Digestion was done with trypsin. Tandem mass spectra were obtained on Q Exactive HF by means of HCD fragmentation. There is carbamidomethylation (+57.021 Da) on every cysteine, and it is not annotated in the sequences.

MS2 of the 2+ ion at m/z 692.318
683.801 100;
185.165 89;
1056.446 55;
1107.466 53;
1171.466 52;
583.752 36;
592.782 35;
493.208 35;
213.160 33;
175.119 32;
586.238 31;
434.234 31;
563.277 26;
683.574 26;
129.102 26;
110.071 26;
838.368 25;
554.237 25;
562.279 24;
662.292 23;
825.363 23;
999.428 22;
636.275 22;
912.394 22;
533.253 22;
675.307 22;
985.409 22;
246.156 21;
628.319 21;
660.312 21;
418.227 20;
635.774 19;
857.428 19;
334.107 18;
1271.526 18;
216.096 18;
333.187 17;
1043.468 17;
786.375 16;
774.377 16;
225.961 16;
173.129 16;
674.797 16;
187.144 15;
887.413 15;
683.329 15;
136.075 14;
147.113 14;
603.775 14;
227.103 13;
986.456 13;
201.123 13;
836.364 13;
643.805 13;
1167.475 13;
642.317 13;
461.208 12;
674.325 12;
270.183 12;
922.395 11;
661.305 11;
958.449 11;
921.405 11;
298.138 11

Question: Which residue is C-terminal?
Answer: R, arginine.

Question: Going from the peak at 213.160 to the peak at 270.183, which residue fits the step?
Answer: The gap comes to 57.023. The residue that fits is glycine (G), residue mass 57.021.

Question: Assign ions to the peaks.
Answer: 175.119 (y1), 246.156 (y2), 333.187 (y3), 434.234 (y4), 563.277 (y5), 838.368 (y7), 985.409 (y8), 493.208 (y8++), 1171.466 (y10), 586.238 (y10++), 635.774 (y11++), 213.160 (b2), 270.183 (b3), 774.377 (y7-CH4SO), 921.405 (y8-CH4SO), 461.208 (y8-CH4SO++), 1107.466 (y10-CH4SO), 554.237 (y10-CH4SO++), 603.775 (y11-CH4SO++), 185.165 (a2), 660.312 (prec-CH4SO++), 683.801 (prec-NH3++), 334.107 (internal GEM(+15.99)), 636.275 (y11++ isotope)

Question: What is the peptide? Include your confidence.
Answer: LVGEM(+15.99)M(+15.99)QETSAR
Estimated probability: 99%
Could also be: none found